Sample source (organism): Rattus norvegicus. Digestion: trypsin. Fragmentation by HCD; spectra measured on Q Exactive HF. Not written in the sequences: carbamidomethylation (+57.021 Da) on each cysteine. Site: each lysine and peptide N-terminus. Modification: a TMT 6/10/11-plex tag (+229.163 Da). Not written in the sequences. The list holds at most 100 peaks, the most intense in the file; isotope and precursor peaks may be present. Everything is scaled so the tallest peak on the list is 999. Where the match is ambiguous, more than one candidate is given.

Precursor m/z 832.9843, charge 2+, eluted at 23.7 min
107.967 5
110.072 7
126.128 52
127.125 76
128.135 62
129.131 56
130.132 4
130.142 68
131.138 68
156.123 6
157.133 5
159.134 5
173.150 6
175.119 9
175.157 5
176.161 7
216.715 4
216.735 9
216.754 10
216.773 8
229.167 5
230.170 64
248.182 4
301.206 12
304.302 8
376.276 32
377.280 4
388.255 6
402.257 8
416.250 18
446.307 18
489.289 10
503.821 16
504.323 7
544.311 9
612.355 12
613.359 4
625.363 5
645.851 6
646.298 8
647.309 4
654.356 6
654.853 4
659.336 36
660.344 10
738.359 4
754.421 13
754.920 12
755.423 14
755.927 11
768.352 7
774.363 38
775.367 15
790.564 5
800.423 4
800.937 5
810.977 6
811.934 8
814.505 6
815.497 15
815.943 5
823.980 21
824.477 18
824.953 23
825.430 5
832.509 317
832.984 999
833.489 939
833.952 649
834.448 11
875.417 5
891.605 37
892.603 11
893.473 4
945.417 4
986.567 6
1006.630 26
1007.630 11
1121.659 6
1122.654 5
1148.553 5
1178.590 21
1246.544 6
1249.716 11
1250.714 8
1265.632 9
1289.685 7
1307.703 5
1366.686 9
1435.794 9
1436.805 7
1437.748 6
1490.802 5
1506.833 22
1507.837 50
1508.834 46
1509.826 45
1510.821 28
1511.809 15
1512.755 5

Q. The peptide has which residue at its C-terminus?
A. Lysine, i.e. K.

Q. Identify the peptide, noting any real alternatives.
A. WQDDTGKK
Assignment confidence: 99%

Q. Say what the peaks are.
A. y1 376.276, y3 790.564, y4 891.605, y4²⁺ 446.307, y5 1006.630, y5²⁺ 503.821, y6 1121.659, y7 1249.716, y7²⁺ 625.363, b1 416.250, b2 544.311, b3 659.336, b4 774.363, b5 875.417, b7 1289.685, a1 388.255, precursor-H2O²⁺ 823.980, precursor²⁺ 832.984, intact tag 230.170, tag reporter 126.128, tag reporter 127.125, tag reporter 128.135, tag reporter 129.131, tag reporter 130.132, tag reporter 130.142, tag reporter 131.138, y1 M+1 377.280, y5²⁺ M+1 504.323, b3 M+1 660.344, b4 M+1 775.367, precursor-H2O²⁺ M+1 824.477, precursor²⁺ M+1 833.489, y4 M+1 892.603, y5 M+1 1007.630, y6 M+1 1122.654, y7 M+1 1250.714
Likely also present: ATSPSTLVSTGSSSR, charge 2, m/z 833.95; its peaks: y1 175.119, b2 402.257, b3 489.289, y9 893.473, y13 1265.632, y14 1366.686